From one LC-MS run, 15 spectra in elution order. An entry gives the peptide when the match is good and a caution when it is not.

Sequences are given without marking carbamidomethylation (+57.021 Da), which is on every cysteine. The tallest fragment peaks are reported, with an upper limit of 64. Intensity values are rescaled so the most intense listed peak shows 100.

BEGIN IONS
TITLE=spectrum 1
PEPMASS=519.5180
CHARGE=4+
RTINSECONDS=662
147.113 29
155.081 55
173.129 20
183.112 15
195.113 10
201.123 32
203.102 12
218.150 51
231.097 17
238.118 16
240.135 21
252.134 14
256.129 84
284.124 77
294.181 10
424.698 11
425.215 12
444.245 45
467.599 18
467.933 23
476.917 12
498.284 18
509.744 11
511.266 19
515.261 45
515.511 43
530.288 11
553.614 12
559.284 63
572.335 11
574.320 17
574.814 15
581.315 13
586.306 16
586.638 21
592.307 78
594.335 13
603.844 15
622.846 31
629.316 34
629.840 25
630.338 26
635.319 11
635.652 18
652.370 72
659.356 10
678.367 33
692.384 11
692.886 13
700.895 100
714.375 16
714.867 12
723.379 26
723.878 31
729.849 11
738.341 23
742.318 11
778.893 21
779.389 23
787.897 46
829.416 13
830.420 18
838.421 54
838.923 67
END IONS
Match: [+43.0058]-KEVTEEEKTKEEKPEAK (99%)
Bond coverage: 12 of 16
Ions assigned:
ion	m/z
y1	147.11
y2-NH3	201.12
internal-TE-CO	203.10
y2	218.15
internal-TE	231.10
b2-NH3	284.12
y4	444.25
prec-NH3^4	515.26
prec-NH3^4 M+1	515.51
y9^2	530.29
y14^3	559.28
y5	572.34
y15^3	592.31
y10^2	594.34
y16^3	635.32
y16^3 M+1	635.65
y12-H2O^2	714.38
y12-NH3^2	714.87
y12^2	723.38
y12^2 M+1	723.88
b6-NH3	742.32
y13-H2O^2	778.89
y13-NH3^2	779.39
y13^2	787.90
y14-H2O^2	829.42
y7	830.42
y14^2	838.42
y14^2 M+1	838.92

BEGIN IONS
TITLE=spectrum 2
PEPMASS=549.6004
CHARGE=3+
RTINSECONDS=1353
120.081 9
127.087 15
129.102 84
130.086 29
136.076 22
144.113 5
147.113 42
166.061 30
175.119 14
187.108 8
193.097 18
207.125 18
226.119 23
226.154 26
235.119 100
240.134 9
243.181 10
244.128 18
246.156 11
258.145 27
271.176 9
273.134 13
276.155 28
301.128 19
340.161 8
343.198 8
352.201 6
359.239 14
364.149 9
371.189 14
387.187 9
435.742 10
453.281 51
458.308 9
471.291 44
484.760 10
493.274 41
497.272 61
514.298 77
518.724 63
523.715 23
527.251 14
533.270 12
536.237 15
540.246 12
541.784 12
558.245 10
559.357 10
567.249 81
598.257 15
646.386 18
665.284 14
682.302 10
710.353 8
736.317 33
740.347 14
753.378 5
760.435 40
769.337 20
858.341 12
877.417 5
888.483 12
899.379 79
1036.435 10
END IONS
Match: [+43.0058]-KVKDPHYAEMEEK (99%)
Bond coverage: 9 of 12
Ions assigned:
ion	m/z
b2-H2O^2	127.09
y1-H2O	129.10
y1-NH3	130.09
immonium Y	136.08
a1	144.11
y1	147.11
internal-PH-CO	207.13
internal-PH	235.12
a2	243.18
internal-KD	244.13
y2-H2O	258.15
b2	271.18
internal-HY-CO	273.13
y2	276.16
internal-HY	301.13
internal-VKD	343.20
internal-YAE	364.15
y3-H2O	387.19
b4-NH3	497.27
b4	514.30
y8^2	518.72
y4	536.24
y9-H2O^2	558.25
y9^2	567.25
internal-PHYAE	598.26
y5	665.28
y6	736.32
y7	899.38
y8	1036.44

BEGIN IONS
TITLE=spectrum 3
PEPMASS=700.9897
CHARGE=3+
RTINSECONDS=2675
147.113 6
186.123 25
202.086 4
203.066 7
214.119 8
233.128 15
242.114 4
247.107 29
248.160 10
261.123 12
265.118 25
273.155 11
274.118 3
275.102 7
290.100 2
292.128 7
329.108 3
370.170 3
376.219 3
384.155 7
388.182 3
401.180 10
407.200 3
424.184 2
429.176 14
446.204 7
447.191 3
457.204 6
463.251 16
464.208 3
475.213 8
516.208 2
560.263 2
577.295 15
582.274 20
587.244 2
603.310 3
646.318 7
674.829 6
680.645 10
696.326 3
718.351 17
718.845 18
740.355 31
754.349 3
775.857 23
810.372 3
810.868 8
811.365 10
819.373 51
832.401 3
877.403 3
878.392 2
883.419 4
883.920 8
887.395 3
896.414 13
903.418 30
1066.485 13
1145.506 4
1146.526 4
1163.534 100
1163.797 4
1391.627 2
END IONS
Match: [+43.0058]-EYKSDSGKPYYYNSQTK (95%)
Bond coverage: 15 of 16
Ions assigned:
ion	m/z
y1	147.11
internal-GK	186.12
internal-SD	203.07
internal-PY-CO	233.13
y2	248.16
internal-PY	261.12
internal-SGK	273.16
internal-SDS	290.10
y3	376.22
internal-DSGK	388.18
internal-PYY	424.18
b3-H2O	446.20
b3-NH3	447.19
y4	463.25
b3	464.21
y5-NH3	560.26
y5	577.30
y9^2	582.27
y10^2	646.32
y11^2	674.83
y12^2	718.35
y6	740.36
y13^2	775.86
y14-H2O^2	810.37
y14-NH3^2	810.87
y14-NH3^2 M+1	811.37
y14^2	819.37
y15^2	883.42
y15^2 M+1	883.92
y7	903.42
y8	1066.49
y9	1163.53

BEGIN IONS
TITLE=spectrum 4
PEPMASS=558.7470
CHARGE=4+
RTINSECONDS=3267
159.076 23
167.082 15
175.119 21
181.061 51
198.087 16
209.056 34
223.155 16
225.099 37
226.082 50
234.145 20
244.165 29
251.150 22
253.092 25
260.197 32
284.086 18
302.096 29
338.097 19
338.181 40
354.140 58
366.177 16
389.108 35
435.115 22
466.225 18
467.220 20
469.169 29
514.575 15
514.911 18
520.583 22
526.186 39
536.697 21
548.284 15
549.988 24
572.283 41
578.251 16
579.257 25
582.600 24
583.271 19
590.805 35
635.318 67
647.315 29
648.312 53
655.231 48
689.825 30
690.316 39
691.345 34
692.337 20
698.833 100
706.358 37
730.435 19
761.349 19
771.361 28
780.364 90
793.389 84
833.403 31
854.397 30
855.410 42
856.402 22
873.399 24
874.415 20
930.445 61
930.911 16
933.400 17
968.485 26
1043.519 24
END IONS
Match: QNEN[+0.9840]GEYTDHLHSASCQIK (98%)
Bond coverage: 13 of 18
Ions assigned:
ion	m/z
internal-SA	159.08
internal-HL-CO	223.16
b2-H2O	225.10
b2-NH3	226.08
internal-HL	251.15
internal-DH	253.09
y2	260.20
internal-EN[+0.9840]G-H2O	284.09
internal-EN[+0.9840]G	302.10
internal-LHS	338.18
b3-H2O	354.14
internal-DHL	366.18
y12^3	466.23
b4-H2O	469.17
y13^3	520.58
b5-H2O	526.19
y4	548.28
y15^3	582.60
y10^2	590.81
y5	635.32
y11^2	648.31
b6-H2O	655.23
y12-H2O^2	689.83
y12-NH3^2	690.32
y12^2	698.83
y6	706.36
y13-H2O^2	771.36
y13^2	780.36
y7	793.39
y15^2	873.40
y8	930.45
y16^2	930.91
y9	1043.52

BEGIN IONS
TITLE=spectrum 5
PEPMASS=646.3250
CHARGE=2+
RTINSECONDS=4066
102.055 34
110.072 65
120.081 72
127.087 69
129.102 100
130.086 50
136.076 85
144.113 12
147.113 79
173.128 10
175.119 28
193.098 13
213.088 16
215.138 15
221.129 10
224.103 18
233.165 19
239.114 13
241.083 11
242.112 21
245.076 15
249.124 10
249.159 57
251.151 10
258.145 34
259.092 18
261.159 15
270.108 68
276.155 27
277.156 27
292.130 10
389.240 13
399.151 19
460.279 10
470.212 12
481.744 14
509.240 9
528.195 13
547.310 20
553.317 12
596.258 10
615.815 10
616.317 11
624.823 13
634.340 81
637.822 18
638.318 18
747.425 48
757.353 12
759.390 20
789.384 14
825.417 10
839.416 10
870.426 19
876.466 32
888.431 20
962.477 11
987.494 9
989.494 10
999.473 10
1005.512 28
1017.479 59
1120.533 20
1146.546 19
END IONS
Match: [+43.0058]-KDEELSSALEK (99%)
Bond coverage: 10 of 10
Ions assigned:
ion	m/z
immonium E	102.06
y1-H2O	129.10
y1-NH3	130.09
a1	144.11
y1	147.11
y2-H2O	258.15
b2-NH3	270.11
y2	276.16
y3	389.24
b3-NH3	399.15
y4	460.28
b4-NH3	528.20
y5	547.31
y6	634.34
y7	747.43
y8	876.47
y9-H2O	987.49
y9	1005.51
y10	1120.53

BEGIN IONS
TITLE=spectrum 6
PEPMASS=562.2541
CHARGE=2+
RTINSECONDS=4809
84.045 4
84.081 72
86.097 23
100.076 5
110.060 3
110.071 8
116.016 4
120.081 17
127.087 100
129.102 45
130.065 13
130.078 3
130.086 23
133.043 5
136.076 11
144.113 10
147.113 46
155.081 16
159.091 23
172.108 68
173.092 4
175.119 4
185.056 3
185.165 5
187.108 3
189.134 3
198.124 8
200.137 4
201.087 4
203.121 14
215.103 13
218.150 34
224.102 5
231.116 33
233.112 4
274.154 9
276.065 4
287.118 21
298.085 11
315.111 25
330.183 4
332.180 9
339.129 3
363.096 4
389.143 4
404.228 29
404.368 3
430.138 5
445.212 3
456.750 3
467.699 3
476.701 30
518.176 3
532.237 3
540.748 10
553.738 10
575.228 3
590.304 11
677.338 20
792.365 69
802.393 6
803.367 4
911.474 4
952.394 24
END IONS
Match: [+43.0058]-KCDSWWAK (99%)
Bond coverage: 7 of 7
Ions assigned:
ion	m/z
immonium K-NH3	84.08
y1-H2O	129.10
y1-NH3	130.09
immonium C(cam)	133.04
a1	144.11
y1	147.11
immonium W	159.09
b1	172.11
y2-H2O	200.14
y2	218.15
internal-CD	276.07
b2-NH3	315.11
internal-CDS	363.10
internal-DSW	389.14
y3	404.23
b3-NH3	430.14
y7-H2O^2	467.70
y7^2	476.70
prec-NH3^2	553.74
y4	590.30
y5	677.34
y6	792.37
y7	952.39

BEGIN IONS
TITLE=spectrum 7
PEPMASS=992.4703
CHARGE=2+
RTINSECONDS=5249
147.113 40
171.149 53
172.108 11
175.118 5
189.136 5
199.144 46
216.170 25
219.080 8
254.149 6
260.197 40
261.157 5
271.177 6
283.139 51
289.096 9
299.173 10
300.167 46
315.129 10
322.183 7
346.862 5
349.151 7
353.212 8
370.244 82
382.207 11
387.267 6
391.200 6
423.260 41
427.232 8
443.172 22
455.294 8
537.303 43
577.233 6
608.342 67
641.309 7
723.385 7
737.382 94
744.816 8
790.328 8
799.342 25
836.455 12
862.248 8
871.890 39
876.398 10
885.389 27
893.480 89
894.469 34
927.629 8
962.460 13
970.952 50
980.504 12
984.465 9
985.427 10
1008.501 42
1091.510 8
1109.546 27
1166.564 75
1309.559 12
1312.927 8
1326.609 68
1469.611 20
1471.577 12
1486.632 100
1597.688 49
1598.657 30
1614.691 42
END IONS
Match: [+43.0058]-VVKQCCGTDGVEANYIK (99%)
Bond coverage: 15 of 16
Ions assigned:
ion	m/z
y1	147.11
y2	260.20
internal-QC	289.10
internal-EAN	315.13
internal-ANY	349.15
b3-NH3	353.21
b3	370.24
internal-NYI	391.20
y3	423.26
y4	537.30
y5	608.34
b5-NH3	641.31
y6	737.38
y14-NH3^2	799.34
y7	836.46
y15^2	871.89
y8	893.48
y9	1008.50
y10	1109.55
y11	1166.56
y12-NH3	1309.56
y12	1326.61
y13-NH3	1469.61
y13	1486.63
y14	1614.69

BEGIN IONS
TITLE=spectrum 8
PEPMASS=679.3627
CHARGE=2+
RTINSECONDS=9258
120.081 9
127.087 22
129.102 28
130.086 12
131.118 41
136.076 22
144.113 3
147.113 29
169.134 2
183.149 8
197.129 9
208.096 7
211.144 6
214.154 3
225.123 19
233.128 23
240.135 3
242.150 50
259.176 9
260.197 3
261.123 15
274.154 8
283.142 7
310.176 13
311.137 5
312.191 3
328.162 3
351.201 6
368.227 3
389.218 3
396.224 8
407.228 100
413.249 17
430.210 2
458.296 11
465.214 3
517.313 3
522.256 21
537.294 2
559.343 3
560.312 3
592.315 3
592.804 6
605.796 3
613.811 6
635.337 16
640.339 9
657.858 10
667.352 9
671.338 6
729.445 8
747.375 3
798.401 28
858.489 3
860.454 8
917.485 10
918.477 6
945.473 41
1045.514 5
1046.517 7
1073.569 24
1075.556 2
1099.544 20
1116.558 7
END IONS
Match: [+43.0058]-LQKFYIDPYK (60%) or LQK[+43.0058]FYIDPYK (40%)
Ions assigned under the best match:
ion	m/z
immonium F	120.08
a1	129.10
y1-NH3	130.09
immonium Y	136.08
y1	147.11
internal-PY-CO	233.13
internal-PY	261.12
internal-FY-CO	283.14
y2	310.18
internal-FY	311.14
y3-H2O	389.22
b3-NH3	396.22
y3	407.23
b3	413.25
y4	522.26
b4	560.31
y9-H2O^2	592.32
y9-NH3^2	592.80
y5	635.34
y6	798.40
y7	945.47
y8	1073.57

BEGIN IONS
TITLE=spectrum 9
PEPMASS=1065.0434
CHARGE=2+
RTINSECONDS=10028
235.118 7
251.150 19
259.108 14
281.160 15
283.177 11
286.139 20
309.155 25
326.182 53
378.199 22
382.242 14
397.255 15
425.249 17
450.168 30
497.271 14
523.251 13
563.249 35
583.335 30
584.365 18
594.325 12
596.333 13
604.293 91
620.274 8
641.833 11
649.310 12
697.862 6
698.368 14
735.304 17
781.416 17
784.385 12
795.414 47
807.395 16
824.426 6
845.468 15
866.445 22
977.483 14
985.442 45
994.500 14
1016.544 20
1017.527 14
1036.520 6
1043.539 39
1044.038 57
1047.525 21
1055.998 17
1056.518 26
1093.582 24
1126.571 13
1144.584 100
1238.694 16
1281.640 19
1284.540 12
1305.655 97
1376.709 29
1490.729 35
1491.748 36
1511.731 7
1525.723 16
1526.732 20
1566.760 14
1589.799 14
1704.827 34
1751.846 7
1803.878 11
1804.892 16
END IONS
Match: [+43.0058]-GPKVDVNAPDVQAPDWHLK (99%)
Bond coverage: 13 of 18
Ions assigned:
ion	m/z
b3-NH3	309.16
b3	326.18
y3	397.26
b4	425.25
b5-NH3	523.25
y4	583.34
internal-PDWHL	649.31
y5	698.37
y6	795.41
b8-NH3	807.40
b8	824.43
y7	866.45
y8-NH3	977.48
y8	994.50
b10	1036.52
prec-NH3^2	1056.52
y9	1093.58
y11	1305.66
y12	1376.71
y13	1490.73
y14	1589.80
y15	1704.83
y16	1803.88
y16 M+1	1804.89

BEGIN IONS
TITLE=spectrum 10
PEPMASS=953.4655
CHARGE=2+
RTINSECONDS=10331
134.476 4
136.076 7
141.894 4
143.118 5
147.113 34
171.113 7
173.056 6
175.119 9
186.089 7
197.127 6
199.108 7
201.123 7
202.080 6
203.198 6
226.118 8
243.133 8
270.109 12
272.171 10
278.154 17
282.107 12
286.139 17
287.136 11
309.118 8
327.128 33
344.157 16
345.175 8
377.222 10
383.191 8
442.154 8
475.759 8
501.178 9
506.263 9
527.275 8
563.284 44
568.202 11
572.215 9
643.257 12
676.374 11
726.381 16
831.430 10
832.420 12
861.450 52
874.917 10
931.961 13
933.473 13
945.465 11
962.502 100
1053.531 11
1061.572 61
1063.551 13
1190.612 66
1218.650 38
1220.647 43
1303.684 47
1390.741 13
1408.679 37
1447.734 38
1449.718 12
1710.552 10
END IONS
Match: [+43.0058]-GDKDGSLEVTGQLGEVMK (85%) or GDK[+43.0058]DGSLEVTGQLGEVMK (10%)
Bond coverage: 14 of 17
Ions assigned under the best match:
ion	m/z
internal-LG-CO	143.12
y1	147.11
internal-LG	171.11
internal-DG	173.06
internal-GQ	186.09
internal-SL	201.12
internal-LE	243.13
y2	278.15
internal-GEV	286.14
internal-TGQ	287.14
b3-NH3	327.13
b3	344.16
y3	377.22
b4-NH3	442.15
y4	506.26
y5	563.28
y6	676.37
y8	861.45
y9-NH3	945.47
y9	962.50
y10	1061.57
y11	1190.61
y12	1303.68
y13	1390.74
y14	1447.73

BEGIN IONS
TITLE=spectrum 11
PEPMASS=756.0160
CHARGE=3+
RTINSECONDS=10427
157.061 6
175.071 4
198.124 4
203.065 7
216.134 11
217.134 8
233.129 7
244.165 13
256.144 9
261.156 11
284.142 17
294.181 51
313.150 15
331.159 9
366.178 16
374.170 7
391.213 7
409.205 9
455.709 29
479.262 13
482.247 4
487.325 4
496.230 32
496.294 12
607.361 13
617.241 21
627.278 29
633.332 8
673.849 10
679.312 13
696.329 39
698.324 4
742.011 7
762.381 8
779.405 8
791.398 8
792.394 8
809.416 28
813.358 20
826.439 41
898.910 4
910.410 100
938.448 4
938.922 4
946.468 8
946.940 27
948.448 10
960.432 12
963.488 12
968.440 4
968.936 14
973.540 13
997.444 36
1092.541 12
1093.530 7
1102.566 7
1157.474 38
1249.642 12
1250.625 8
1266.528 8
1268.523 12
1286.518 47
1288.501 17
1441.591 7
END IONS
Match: DSKPPGNLK[+43.0058]ECSPWMSDFK (99%)
Bond coverage: 12 of 18
Ions assigned:
ion	m/z
a2	175.07
internal-SK-H2O	198.12
b2	203.07
internal-SK	216.13
y2	294.18
b3-H2O	313.15
b3	331.16
internal-PPGN	366.18
y3	409.21
y7^2	455.71
internal-PPGNL	479.26
b9-NH3^2	482.25
internal-PWMSD	617.24
y5	627.28
b7	696.33
b8-H2O	791.40
b8-NH3	792.39
b8	809.42
y6	813.36
y7	910.41
b9-NH3	963.49
y16^2	968.44
y8	997.44
b10-NH3	1092.54
y9	1157.47
y10	1286.52

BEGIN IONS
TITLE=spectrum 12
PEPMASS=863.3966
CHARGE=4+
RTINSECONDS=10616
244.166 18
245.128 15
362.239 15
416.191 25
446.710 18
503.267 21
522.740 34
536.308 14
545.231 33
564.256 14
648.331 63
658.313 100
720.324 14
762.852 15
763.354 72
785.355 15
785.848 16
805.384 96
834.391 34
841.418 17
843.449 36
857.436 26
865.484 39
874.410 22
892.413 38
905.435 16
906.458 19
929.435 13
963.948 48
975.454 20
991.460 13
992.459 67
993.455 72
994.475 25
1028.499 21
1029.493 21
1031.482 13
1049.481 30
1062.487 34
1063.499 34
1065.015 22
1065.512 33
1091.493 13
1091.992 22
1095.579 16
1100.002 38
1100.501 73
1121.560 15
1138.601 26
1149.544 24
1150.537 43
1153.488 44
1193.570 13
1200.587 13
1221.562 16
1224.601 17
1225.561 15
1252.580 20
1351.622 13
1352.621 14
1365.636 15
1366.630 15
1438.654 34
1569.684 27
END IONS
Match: RGSDELFSTCVTNGPFIMSSNSASAAN[+0.9840]GNDSKK (99%)
Bond coverage: 21 of 32
Ions assigned:
ion	m/z
internal-PF	245.13
y3	362.24
b4	416.19
b8^2	446.71
b5	545.23
y6	648.33
b6	658.31
b14^2	762.85
y7	763.35
y16^2	785.36
b7	805.38
y8	834.39
b8-H2O	874.41
b8	892.41
y9	905.44
y19^2	963.95
b9-H2O	975.45
y10	992.46
b9	993.46
y21^2	1049.48
y11	1063.50
y22-NH3^2	1091.49
y22-NH3^2 M+1	1091.99
y22^2	1100.00
y22^2 M+1	1100.50
y23^2	1149.54
y12	1150.54
b10	1153.49
b23-NH3^2	1221.56
b11	1252.58
y14	1351.62
y14 M+1	1352.62
y15	1438.65
y16	1569.68

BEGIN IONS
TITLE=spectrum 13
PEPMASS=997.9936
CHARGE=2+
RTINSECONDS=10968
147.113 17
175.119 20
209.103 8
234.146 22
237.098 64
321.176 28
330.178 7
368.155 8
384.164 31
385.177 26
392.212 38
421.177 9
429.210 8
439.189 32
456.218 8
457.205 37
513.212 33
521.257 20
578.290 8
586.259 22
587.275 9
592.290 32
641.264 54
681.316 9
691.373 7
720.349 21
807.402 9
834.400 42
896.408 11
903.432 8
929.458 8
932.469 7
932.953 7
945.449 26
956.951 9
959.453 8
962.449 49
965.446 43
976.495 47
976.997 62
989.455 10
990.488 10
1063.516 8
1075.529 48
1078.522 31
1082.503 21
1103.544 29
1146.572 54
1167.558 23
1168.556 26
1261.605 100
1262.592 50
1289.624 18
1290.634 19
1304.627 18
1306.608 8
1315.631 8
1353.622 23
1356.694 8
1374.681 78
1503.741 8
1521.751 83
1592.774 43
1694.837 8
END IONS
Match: [+43.0058]-SGSKAFLDALQNQAEASSK (95%)
Bond coverage: 15 of 18
Ions assigned:
ion	m/z
y1	147.11
y2	234.15
y3	321.18
b4-H2O	385.18
y4	392.21
b5-H2O	456.22
b5-NH3	457.21
y5	521.26
y6	592.29
y7	720.35
y8	834.40
b9-NH3	903.43
y9	962.45
y10	1075.53
y11	1146.57
y12	1261.61
y13-H2O	1356.69
y13	1374.68
y14-H2O	1503.74
y14	1521.75
y15	1592.77

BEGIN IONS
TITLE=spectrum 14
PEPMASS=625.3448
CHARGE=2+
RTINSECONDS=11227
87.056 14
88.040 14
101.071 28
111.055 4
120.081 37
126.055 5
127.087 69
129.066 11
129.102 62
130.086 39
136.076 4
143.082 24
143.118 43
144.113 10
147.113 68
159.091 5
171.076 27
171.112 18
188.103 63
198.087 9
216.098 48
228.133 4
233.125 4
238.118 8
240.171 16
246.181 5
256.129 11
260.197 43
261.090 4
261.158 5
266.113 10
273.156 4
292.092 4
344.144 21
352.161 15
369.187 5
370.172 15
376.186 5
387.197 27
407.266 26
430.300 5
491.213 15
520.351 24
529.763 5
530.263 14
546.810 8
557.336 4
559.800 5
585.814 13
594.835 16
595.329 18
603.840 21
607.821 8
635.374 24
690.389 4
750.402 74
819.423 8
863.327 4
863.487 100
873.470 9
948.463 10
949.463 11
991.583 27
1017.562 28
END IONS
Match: [+43.0058]-NTKLDDLFLK (98%)
Bond coverage: 8 of 9
Ions assigned:
ion	m/z
immonium N	87.06
immonium D	88.04
immonium F	120.08
y1-H2O	129.10
y1-NH3	130.09
y1	147.11
y2	260.20
internal-LDD	344.14
b3-H2O	369.19
b3-NH3	370.17
internal-DLF	376.19
b3	387.20
y3	407.27
internal-DDLF	491.21
y4	520.35
y5	635.37
y6	750.40
y7	863.49
y8	991.58

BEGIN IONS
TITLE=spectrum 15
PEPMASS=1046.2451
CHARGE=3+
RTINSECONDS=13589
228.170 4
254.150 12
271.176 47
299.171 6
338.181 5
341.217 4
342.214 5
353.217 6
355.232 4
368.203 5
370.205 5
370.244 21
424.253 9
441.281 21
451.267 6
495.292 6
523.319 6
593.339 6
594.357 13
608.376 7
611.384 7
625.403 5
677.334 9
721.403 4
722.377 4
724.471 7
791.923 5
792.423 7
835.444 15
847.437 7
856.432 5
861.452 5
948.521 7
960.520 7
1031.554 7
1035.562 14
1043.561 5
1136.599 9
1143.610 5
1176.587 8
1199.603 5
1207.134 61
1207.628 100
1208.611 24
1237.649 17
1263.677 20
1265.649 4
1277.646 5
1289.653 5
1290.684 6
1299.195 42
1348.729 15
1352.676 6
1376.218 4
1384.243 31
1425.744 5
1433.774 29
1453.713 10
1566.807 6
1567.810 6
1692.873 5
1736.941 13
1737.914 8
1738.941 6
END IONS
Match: [+43.0058]-VKVAVAIPNRPPDAVLTDTTSLNQAALYR (99%)
Bond coverage: 19 of 28
Ions assigned:
ion	m/z
internal-KV	228.17
b2-NH3	254.15
b2	271.18
y2	338.18
internal-VAVA	341.22
b3-NH3	353.22
internal-AVAI	355.23
internal-PNR	368.20
b3	370.24
b4-NH3	424.25
b4	441.28
y3	451.27
b5-NH3	523.32
y5	593.34
b6-NH3	594.36
b6	611.38
internal-PNRPPD	677.33
y6	721.40
b7	724.47
y7	835.44
y8	948.52
y9	1035.56
y10	1136.60
y22^2	1207.13
y22^2 M+1	1207.63
y11	1237.65
y23^2	1263.68
y24-NH3^2	1290.68
y24^2	1299.20
y25^2	1348.73
y12	1352.68
y26^2	1384.24
y27^2	1433.77
y13	1453.71
y14	1566.81
y14 M+1	1567.81
y16	1736.94

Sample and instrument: Species: Homo sapiens. Nuclear extracts pulled down with allele-specific DNA baits, dimethyl labelled or label-free, digested; nanoLC-MS/MS on Q Exactive. Nuclear proteome by FASP and strong anion exchange fractionation, 4 h gradient. Sample conditions: strain: LoVo. Enzyme: trypsin. Note that fragmentation was by HCD.